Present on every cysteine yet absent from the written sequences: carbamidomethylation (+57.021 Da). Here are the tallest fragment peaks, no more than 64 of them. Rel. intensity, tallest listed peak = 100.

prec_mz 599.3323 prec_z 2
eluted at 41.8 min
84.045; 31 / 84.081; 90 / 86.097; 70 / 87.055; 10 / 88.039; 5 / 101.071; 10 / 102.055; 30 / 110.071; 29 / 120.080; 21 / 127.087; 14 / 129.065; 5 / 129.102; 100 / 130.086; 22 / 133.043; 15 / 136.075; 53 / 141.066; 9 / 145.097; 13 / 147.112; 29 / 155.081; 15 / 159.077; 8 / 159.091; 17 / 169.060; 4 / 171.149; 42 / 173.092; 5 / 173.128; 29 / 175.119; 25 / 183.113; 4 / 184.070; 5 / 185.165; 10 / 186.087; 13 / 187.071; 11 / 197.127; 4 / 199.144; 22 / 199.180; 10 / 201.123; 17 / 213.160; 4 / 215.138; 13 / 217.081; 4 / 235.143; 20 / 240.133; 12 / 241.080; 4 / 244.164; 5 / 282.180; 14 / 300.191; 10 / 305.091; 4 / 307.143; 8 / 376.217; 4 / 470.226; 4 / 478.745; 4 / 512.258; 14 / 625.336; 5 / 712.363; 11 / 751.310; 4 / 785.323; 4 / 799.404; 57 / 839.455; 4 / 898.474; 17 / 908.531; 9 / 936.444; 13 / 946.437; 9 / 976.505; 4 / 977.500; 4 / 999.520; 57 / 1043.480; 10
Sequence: VVTVSSLAHER
Probability correct: 99%
Could also be: none close
Molecular formula: C51H88N16O17 | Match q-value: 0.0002
Peaks accounted for: [(86.10, "imm. L/I"), (799.40, "y7"), (999.52, "y9"), (171.15, "a2"), (84.05, "imm. E-H2O"), (102.06, "imm. E"), (110.07, "imm. H"), (175.12, "y1"), (199.14, "b2"), (898.47, "y8"), (282.18, "b3-H2O"), (512.26, "y4"), (300.19, "b3"), (625.34, "y5")]

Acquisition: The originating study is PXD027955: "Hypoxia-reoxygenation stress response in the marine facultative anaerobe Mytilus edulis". The sample was obtained from Mytilus edulis. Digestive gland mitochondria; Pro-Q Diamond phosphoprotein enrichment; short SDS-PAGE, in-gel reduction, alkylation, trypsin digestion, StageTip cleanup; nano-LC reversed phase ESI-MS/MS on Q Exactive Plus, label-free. Conditions of this sample: material: digestive gland mitochondria; extract: phosphoprotein enrichment; treatment: normoxic control. Digest: trypsin.